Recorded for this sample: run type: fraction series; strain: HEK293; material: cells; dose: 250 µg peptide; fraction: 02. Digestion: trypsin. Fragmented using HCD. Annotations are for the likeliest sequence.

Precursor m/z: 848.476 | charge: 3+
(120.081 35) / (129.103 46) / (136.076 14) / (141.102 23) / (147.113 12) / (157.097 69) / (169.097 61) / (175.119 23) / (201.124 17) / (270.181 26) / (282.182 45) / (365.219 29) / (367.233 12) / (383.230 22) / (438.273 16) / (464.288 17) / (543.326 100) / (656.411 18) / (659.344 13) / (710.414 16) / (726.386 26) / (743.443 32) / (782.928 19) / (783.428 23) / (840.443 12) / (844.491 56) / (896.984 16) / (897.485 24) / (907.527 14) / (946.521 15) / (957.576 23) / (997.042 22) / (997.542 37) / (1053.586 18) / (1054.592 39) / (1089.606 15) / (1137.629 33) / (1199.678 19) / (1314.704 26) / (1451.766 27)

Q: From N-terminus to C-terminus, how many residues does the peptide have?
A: The peptide has 23 residues.

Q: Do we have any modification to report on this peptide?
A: Yes; carbamylation on the N-terminus.

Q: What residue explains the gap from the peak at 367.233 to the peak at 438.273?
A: Spacing 71.040 -> alanine (A), residue mass 71.037.

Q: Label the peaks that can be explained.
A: 129.103 a1, 141.102 int. PA-CO, 157.097 b1, 169.097 int. PA, 175.119 y1, 201.124 int. TV, 270.181 b2, 282.182 int. LPA, 367.233 b3, 383.230 int. PALT, 438.273 b4, 543.326 y5, 656.411 y6, 726.386 y13(2+), 743.443 y7, 782.928 y14(2+), 783.428 y14(2+) isotope, 840.443 y15(2+), 844.491 y8, 896.984 y16(2+), 897.485 y16(2+) isotope, 946.521 y17(2+), 957.576 y9, 997.042 y18(2+), 997.542 y18(2+) isotope, 1053.586 y19(2+), 1137.629 y21(2+), 1199.678 y11, 1314.704 y12, 1451.766 y13

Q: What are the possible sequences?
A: [Carbamyl]-LLPALTVLDIHDNQLTSLPSAIR (very high, 99%)

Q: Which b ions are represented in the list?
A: b1, b2, b3 and b4.

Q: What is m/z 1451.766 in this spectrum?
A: You are looking at y13 at m/z 1451.766, which corresponds to the last 13 residues (HDNQLTSLPSAIR), charge 1+.

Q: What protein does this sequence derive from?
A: Leucine-rich repeat-containing protein 40 (LRRC40, Q9H9A6), residues 103 to 125.